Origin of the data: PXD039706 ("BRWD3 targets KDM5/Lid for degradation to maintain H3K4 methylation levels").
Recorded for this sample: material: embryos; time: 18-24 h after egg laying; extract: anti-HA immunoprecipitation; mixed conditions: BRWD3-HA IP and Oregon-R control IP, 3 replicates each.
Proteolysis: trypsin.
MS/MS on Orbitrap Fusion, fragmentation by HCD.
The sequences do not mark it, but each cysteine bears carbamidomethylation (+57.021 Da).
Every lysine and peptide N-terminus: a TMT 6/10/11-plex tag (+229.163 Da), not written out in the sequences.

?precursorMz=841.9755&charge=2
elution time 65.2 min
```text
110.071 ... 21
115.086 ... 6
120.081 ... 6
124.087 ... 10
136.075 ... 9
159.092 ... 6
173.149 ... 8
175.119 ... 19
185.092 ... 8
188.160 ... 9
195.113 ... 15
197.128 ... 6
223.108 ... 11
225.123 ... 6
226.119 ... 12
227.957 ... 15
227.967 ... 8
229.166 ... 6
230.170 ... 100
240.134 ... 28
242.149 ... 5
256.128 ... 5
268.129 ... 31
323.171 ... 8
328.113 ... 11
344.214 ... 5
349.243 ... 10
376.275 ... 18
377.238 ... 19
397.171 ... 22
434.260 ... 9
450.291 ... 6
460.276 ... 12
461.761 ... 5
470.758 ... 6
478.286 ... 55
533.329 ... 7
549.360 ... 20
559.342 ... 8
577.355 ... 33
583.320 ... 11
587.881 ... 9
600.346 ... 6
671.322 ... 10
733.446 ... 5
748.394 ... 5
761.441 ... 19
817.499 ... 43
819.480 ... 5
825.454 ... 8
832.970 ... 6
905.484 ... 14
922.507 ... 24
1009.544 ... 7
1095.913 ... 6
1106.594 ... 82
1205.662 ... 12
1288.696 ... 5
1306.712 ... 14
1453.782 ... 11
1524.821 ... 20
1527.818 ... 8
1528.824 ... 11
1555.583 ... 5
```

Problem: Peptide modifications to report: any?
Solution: No modifications to list.

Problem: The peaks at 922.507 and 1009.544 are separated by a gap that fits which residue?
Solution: Observed 87.037, residue mass 87.032, matched to serine (S).

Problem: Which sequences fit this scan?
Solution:
1) FTVPSPPGAPQVTR, 99%

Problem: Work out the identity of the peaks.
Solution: intact tag = 230.17 | y11 = 1106.59 | b2 = 478.29 | b3 = 577.36 | y9 = 922.51 | a3 = 549.36 | y1 = 175.12 | b1 = 377.24 | b5 = 761.44 | internal PP = 195.11 | y13 = 1306.71 | y9-NH3 = 905.48 | internal PQ = 226.12 | y12 = 1205.66 | b2-H2O = 460.28 | y5-NH3 = 583.32 | a1 = 349.24 | internal PPGA = 323.17 | b3-H2O = 559.34 | y8 = 825.45 | internal PS = 185.09 | y10 = 1009.54 | y5 = 600.35 | a2 = 450.29 | prec-H2O^2+ = 832.97 | internal VP = 197.13 | imm F = 120.08 | y9^2+ = 461.76 | a5 = 733.45 | y13-H2O = 1288.70

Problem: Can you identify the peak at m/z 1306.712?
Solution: That's y13 at m/z 1306.712, in other words the last 13 residues (TVPSPPGAPQVTR), charge 1+.